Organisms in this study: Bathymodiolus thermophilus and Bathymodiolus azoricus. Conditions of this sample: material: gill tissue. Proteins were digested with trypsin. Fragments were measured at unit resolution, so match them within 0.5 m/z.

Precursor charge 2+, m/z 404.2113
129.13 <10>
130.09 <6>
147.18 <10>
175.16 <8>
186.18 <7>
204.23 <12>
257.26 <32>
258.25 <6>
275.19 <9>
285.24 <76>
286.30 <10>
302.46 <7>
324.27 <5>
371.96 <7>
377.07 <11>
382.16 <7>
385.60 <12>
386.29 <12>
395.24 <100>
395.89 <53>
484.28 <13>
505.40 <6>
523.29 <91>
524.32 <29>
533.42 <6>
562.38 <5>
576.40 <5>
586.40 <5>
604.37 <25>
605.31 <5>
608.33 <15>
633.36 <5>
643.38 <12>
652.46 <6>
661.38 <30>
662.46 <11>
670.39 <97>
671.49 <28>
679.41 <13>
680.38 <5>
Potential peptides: {"HFTFAGK": "99%"}
Modifications: none
Chemical formula: C39H54N10O9
Calculated monoisotopic mass: 806.4075 Da
Error: +0.6 ppm
Share of listed intensity explained: 77%
Measured neutral mass: 806.408 Da
Matched peaks:
129.13  y1-H2O
147.18  y1
186.18  y2-H2O
204.23  y2
257.26  a2 or y3-H2O
275.19  y3
285.24  b2
386.29  b3
395.24  precursor-H2O 2+
523.29  y5
524.32  y5 M+1
533.42  b4
576.40  a5
586.40  b5-H2O
604.37  b5
605.31  b5 M+1
633.36  a6
643.38  b6-H2O
652.46  y6-H2O
661.38  b6
662.46  b6 M+1
670.39  y6
671.49  y6 M+1